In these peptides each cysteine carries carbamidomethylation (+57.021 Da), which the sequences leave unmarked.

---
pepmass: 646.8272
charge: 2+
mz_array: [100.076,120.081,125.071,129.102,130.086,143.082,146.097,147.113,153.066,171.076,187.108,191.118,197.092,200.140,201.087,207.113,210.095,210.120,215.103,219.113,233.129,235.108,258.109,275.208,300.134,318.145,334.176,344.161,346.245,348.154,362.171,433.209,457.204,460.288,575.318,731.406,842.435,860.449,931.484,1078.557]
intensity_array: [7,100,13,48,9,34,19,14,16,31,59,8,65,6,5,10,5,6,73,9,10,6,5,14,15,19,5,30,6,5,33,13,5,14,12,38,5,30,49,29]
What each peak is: 100.076 = a1+ | 120.081 = imm F | 129.102 = y1-H2O+ | 130.086 = y1-NH3+ | 147.113 = y1+ | 187.108 = a2+ | 191.118 = int. FA-CO | 197.092 = b2-H2O+ | 200.140 = int. AK | 201.087 = int. AE | 207.113 = int. SF-CO | 215.103 = b2+ | 219.113 = int. FA | 235.108 = int. SF | 258.109 = int. AEG | 275.208 = y2+ | 334.176 = a3+ | 344.161 = b3-H2O+ | 346.245 = y3+ | 348.154 = int. FAE | 362.171 = b3+ | 433.209 = b4+ | 460.288 = y4+ | 575.318 = y5+ | 731.406 = y7+ | 842.435 = y8-H2O+ | 860.449 = y8+ | 931.484 = y9+ | 1078.557 = y10+
Candidate peptides:
1) [+26.0157]-TSFAEGVDNAKK [highly likely]
Modified residues: an acetaldehyde adduct on the N-terminus
Monoisotopic mass: 1291.6408 Da
Protein: Phasin (phaP1, Q0KBV4)
Position in protein: 43-54
Taxon: Cupriavidus necator

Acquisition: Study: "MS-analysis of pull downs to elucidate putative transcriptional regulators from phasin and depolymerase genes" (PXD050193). Sample origin: Cupriavidus necator H16. Experimental condition: strain: Re2058/pCB113 (derived from H16); material: promoter pull-down eluate from crude protein extract; medium: mineral salts medium with canola oil and urea; treatment: promoter DNA pull-down. The proteins were cleaved with trypsin. The peptides were measured on Q Exactive HF. Fragments with a clear isotope pattern were recalculated as singly charged ions.